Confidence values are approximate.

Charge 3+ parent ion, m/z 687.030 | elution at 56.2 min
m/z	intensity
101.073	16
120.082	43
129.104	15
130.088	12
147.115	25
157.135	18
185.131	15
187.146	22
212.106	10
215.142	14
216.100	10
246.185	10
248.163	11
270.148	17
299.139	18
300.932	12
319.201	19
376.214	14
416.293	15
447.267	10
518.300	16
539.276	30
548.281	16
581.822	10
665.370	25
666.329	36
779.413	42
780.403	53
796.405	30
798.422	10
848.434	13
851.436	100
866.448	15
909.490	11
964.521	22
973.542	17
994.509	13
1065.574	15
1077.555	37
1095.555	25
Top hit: ALTHNEISQTIADFAQATK
Confidence in the match: 99%
Alternative assignments: none found
PTMs: none | Molecular formula: C89H143N25O31 | Intensity explained: 80% | Bond coverage: 14 of 18 | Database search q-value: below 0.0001 | Organism: Leuconostoc gelidum | Stretches of unproven order: A1-L2, T3-E6
Peaks accounted for:
immonium Q: 101.073
immonium F: 120.082
y1-H2O: 129.104
y1-NH3: 130.088
y1: 147.115
a2: 157.135
b2: 185.131
int(LT-CO): 187.146
int(LT): 215.142
int(SQ): 216.100
y2: 248.163
y3: 319.201
y4: 447.267
y5: 518.300
b10-H2O++: 539.276
b10++: 548.281
y6: 665.370
b6: 666.329
b7: 779.413
y7: 780.403
b8-H2O: 848.434
y8: 851.436
b8: 866.448
y9: 964.521
b9: 994.509
y10: 1065.574
b10-H2O: 1077.555
b10: 1095.555

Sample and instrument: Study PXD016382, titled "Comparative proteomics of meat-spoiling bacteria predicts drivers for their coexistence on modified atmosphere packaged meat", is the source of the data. The sample: material: bacterial cells; medium: meat simulation medium; time: exponential growth phase. Digestion protease: trypsin. Precursors were fragmented using HCD; instrument: Q Exactive HF-X.